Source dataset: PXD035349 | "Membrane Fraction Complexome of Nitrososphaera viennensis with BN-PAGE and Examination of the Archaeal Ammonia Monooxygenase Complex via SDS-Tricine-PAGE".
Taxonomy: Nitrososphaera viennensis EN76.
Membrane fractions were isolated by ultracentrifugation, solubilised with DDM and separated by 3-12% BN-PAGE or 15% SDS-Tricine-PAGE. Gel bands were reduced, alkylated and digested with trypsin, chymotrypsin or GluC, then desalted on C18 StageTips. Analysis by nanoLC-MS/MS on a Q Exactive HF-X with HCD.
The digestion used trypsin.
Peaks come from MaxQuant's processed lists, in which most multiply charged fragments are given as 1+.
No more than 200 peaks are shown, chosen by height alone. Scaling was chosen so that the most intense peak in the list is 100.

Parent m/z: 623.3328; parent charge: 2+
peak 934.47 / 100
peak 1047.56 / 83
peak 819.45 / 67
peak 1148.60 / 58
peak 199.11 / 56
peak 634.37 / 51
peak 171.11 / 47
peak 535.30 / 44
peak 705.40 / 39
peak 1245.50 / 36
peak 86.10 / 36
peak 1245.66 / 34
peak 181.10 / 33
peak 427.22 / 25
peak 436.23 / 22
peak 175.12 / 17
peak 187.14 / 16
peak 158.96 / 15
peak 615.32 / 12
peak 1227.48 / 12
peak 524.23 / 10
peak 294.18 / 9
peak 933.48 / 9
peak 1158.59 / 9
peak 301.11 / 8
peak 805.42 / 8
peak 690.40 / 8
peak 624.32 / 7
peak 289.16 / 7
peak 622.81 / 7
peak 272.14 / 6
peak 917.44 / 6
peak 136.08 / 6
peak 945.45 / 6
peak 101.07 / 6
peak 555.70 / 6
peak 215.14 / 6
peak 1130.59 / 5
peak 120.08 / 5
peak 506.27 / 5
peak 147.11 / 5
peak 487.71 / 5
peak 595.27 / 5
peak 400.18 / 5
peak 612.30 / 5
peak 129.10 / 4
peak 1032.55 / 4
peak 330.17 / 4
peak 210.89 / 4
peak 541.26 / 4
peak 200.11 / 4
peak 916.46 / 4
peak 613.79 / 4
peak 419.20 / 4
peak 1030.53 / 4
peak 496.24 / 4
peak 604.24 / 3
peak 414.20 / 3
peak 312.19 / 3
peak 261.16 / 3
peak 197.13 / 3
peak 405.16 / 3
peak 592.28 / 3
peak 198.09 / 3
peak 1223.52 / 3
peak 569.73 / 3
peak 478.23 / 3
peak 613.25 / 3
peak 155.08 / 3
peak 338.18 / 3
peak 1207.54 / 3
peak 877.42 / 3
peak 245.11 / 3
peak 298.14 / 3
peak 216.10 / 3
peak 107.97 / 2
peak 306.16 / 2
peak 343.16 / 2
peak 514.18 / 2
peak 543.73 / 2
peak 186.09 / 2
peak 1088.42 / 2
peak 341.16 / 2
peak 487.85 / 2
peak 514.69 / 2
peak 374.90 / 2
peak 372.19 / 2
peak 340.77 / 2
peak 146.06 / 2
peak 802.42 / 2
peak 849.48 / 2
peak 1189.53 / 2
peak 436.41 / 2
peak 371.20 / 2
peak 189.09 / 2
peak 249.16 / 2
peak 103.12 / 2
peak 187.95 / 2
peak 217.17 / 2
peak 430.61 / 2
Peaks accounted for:
175.12,y1
289.16,y2
436.23,y3
535.30,y4
634.37,y5
705.40,y6
819.45,y7
934.47,y8
1047.56,y9
1148.60,y10
199.11,b2
312.19,b3
427.22,b4
541.26,b5
612.30,b6
272.14,y2-NH3
419.20,y3-NH3
802.42,y7-NH3
916.46,y8-H2O
917.44,y8-NH3
1030.53,y9-NH3
1130.59,y10-H2O
181.10,b2-H2O
294.18,b3-H2O
524.23,b5-NH3
595.27,b6-NH3
171.11,a2
1245.66,parent
186.09,int. NA
187.14,int. TI-CO
197.13,int. TI-H2O
215.14,int. TI
330.17,int. TID
343.16,int. IDN
400.18,int. DNAV
414.20,int. IDNA
86.10,immonium L/I
120.08,immonium F
200.11,b2 iso1
ID: PTIDNAVVFNR [high, 99%]
Modifications: none
Monoisotopic mass: 1244.6513 Da
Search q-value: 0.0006
Protein: ABC efflux transporter, FtsX-domain permease protein (NVIE_028560, A0A060HPR4)
Position in protein: 212-222
Taxon: Nitrososphaera viennensis
Neutral mass: 1244.651 Da
Order not fixed by the main ion series: none